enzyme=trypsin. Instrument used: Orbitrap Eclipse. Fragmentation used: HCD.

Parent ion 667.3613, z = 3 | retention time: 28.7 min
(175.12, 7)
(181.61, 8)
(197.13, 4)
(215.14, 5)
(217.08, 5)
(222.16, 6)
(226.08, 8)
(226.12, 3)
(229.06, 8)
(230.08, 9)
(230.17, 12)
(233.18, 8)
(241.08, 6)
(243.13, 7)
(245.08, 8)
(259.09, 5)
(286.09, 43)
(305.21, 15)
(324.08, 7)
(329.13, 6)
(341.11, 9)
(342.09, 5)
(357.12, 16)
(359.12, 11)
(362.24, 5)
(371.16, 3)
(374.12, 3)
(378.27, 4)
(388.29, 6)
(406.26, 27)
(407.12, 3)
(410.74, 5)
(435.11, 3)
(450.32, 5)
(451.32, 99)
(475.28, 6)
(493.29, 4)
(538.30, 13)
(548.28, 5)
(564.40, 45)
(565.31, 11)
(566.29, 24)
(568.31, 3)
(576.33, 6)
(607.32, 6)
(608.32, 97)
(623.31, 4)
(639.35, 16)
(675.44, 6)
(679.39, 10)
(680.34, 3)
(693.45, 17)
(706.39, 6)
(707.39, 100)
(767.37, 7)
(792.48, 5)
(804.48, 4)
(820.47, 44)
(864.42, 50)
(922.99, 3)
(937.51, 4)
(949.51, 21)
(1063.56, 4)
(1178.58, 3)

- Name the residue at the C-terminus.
  K, lysine.

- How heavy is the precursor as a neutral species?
  It comes to 1999.062 Da, via (m/z − 1.00728) × 3.

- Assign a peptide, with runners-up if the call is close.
  (tmtpro)-TSDVLENDEEIK(tmtpro), 99%

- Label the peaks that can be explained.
  451.32 y1, 564.40 y2, 693.45 y3, 937.51 y5, 406.26 b1, 493.29 b2, 608.32 b3, 707.39 b4, 820.47 b5, 949.51 b6, 1063.56 b7, 1178.58 b8, 675.44 y3-H2O, 804.48 y4-H2O, 475.28 b2-H2O, 378.27 a1, 679.39 a4, 792.48 a5, 215.14 int. LE-CO, 217.08 int. DE-CO, 230.08 int. ND, 241.08 int. EE-H2O, 243.13 int. LE, 245.08 int. DE, 259.09 int. EE, 341.11 int. END-H2O, 359.12 int. END, 374.12 int. DEE, 305.21 tag ion

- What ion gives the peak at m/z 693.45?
  The signal at m/z 693.45 is annotated y3: the last 3 residues (EIK), charge 1+.